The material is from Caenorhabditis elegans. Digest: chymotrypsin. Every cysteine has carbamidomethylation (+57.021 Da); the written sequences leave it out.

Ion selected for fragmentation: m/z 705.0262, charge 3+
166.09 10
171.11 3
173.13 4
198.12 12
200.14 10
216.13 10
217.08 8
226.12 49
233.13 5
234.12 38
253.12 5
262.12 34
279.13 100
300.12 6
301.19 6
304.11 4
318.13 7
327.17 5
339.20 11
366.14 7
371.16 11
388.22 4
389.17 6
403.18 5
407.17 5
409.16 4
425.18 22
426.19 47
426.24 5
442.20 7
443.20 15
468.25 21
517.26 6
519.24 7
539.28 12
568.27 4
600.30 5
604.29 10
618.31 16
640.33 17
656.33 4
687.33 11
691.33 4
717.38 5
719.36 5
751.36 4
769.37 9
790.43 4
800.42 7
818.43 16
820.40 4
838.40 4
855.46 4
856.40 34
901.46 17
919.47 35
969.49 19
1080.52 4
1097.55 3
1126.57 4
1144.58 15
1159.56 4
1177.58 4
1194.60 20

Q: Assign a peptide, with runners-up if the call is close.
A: SKSSEVSITPQISETAKSSF
Conf.: firm, 99%

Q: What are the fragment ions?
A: y1 at 166.09; b2-18 at 198.12; b2 at 216.13; y2 at 253.12; SET-18 internal at 300.12; TAK internal at 301.19; SSE internal at 304.11; SET internal at 318.13; TPQ internal at 327.17; PQI internal at 339.20; TAKS internal at 388.22; SETA internal at 389.17; SSEV internal at 403.18; PQIS internal at 426.24; y4 at 468.25; b5 at 519.24; y5 at 539.28; b6-18 at 600.30; b6 at 618.31; y6 at 640.33; PQISET internal at 656.33; b7-18 at 687.33; y7-18 at 751.36; y7 at 769.37; a8 at 790.43; b8-18 at 800.42; b8 at 818.43; y8-18 at 838.40; y8 at 856.40; b9-18 at 901.46; b9 at 919.47; y9 at 969.49; y10-17 at 1080.52; y10 at 1097.55; b11-18 at 1126.57; b11 at 1144.58; y11-17 at 1177.58; y11 at 1194.60

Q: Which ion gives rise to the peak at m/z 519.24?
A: At m/z 519.24 the ion is b5, which denotes the first 5 residues (SKSSE), charge 1+.

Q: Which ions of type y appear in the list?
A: y1, y2, y4, y5, y6, y7, y8, y9, y10 and y11.

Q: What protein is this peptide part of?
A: Synaptonemal complex protein 4 (syp-4, Q9N5K3), residues 290 to 309.

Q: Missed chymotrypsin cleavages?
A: Count: 0.